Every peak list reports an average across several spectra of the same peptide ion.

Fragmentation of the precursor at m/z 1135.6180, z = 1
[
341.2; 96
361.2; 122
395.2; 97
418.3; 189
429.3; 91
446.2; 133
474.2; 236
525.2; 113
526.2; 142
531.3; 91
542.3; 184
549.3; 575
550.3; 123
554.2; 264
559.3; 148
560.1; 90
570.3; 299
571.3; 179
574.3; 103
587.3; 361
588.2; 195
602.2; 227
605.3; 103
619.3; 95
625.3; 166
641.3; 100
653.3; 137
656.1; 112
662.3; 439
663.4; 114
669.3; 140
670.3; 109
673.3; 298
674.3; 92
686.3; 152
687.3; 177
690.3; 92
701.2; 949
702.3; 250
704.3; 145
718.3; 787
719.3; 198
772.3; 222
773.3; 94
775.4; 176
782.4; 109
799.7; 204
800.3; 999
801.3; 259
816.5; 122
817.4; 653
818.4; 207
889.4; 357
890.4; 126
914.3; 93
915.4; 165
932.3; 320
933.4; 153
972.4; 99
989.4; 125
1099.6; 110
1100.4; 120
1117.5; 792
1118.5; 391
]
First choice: FVNILMVDGK
Conf.: very strong, 99%
Modified residues: none
Chemical formula: C52H86N12O14S
Monoisotopic mass: 1134.6107 Da
Explained intensity: 42%
From protein: Small ribosomal subunit protein uS7 (rpsG, P02359)
Residues: 26-35
What each peak is: 361.2 [b3]; 474.2 [b4]; 549.3 [y5]; 550.3 [y5 13C]; 559.3 [a5]; 587.3 [b5]; 662.3 [y6]; 663.4 [y6 13C]; 690.3 [a6]; 718.3 [b6]; 719.3 [b6 13C]; 775.4 [y7]; 817.4 [b7]; 818.4 [b7 13C]; 889.4 [y8]; 890.4 [y8 13C]; 932.3 [b8]; 933.4 [b8 13C]; 989.4 [b9]; 1117.5 [precursor-18]

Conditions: The sample analysed here came from Escherichia coli. The experiment used CID for fragmentation. Low-resolution MS/MS; allow 0.5 m/z on fragment masses.